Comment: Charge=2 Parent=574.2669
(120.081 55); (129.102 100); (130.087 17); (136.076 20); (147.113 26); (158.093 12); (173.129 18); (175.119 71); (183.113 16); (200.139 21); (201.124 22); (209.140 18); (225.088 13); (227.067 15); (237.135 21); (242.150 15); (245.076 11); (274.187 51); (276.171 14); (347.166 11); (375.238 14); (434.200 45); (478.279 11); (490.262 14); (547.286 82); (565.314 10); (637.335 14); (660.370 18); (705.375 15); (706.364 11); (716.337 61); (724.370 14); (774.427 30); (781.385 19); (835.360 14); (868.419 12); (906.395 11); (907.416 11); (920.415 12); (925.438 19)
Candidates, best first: {"EDENILSGDR": "confident"}
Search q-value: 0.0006 | Neutral mass: 1146.519 Da
Annotation: y1-NH3 at 158.09 | y1 at 175.12 | b2-H2O at 227.07 | b2 at 245.08 | y3 at 347.17 | y4 at 434.20 | y5 at 547.29 | y6 at 660.37
Further peaks fit a co-eluting peptide: HVLQSASAGSGSFTDVR (3+), giving b2 at 237.14 | y2 at 274.19 | b4 at 478.28 | y4 at 490.26 | b5 at 565.31 | y5 at 637.34 | y7 at 781.39 | y8 at 868.42 | y9 at 925.44

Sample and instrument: The sample: strain: H9c2. The peptides come from proteins digested with trypsin. Tandem mass spectra were obtained by HCD.